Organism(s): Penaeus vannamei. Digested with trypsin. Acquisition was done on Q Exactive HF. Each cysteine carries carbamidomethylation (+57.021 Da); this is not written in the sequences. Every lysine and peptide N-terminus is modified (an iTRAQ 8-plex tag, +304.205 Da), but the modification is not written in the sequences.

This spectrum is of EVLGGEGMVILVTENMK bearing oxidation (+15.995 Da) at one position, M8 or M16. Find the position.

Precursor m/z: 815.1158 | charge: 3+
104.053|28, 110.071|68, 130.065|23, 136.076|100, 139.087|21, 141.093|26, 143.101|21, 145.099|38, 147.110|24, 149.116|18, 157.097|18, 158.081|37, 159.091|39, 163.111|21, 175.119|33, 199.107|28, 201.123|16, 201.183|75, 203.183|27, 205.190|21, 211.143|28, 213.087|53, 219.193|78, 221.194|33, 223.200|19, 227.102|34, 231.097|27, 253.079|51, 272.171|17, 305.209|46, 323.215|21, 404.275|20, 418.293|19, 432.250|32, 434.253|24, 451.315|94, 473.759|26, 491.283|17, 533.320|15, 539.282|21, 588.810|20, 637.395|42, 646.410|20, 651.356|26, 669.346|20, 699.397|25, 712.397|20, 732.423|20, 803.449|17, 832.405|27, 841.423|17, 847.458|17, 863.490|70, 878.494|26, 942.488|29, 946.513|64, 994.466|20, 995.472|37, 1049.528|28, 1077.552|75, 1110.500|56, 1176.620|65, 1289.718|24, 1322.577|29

The peptide is EVLGGEGMVILVTENM[+15.9949]K; the site is M16. y5 at 942.488, b8 at 1077.552 and b9 at 1176.620 can be explained by M16 but not by M8.

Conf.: 0.99
Annotated peaks: 451.315 y1 +K, 712.397 y3 +NM[+15.9949], 841.423 y4 +E, 942.488 y5 +T, 434.253 b1 +E, 533.320 b2 +V, 646.410 b3 +L, 946.513 b7, 1077.552 b8 +M, 1176.620 b9 +V, 1289.718 b10 +I, 104.053 Imm-M